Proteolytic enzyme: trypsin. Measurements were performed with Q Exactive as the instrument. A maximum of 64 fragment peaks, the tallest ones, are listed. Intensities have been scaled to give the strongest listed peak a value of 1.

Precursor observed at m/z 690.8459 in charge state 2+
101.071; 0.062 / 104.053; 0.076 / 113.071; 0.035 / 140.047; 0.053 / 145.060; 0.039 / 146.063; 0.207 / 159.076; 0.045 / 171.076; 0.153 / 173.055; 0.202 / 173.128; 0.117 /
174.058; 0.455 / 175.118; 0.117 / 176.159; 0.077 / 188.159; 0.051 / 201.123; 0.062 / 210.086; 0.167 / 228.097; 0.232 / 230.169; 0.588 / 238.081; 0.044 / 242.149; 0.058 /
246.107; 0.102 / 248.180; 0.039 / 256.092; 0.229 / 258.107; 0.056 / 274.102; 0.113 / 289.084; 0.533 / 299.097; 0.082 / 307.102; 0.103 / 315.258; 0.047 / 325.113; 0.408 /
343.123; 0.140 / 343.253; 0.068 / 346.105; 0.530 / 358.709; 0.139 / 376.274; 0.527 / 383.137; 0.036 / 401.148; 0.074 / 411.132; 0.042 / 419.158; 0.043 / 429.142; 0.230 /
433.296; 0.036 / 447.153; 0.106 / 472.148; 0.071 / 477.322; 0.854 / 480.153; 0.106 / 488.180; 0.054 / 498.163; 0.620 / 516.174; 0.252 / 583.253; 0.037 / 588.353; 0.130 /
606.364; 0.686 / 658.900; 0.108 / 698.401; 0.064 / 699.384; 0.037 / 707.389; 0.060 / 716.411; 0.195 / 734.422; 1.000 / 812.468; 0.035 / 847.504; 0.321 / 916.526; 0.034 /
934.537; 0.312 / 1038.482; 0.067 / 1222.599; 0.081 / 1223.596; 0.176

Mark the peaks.
376.274: y1 | 477.322: y2 | 606.364: y3 | 734.422: y4 | 847.504: y5 | 934.537: y6 | 174.058: b1 | 289.084: b2 | 346.105: b3 | 447.153: b4 | 588.353: y3-18 | 716.411: y4-18 | 916.526: y6-18 | 429.142: b4-18 | 516.174: b5-18 | 146.063: a1 | 419.158: a4 | 145.060: int DG-28 | 159.076: int GT | 173.055: int DG | 173.128: int SI-28 | 201.123: int SI | 228.097: int GTS-18 | 242.149: int IQ | 246.107: int GTS | 256.092: int DGT-18 | 258.107: int QE | 274.102: int DGT | 101.071: immonium Q | 104.053: immonium M | 230.169: intact tag

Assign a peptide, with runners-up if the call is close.
[+42.0106]-MDGTSIQETK[+229.1629] (high)

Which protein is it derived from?
Acetylserotonin O-methyltransferase (NEMVEDRAFT_v1g179511, A7RLU9), residues 1 to 10.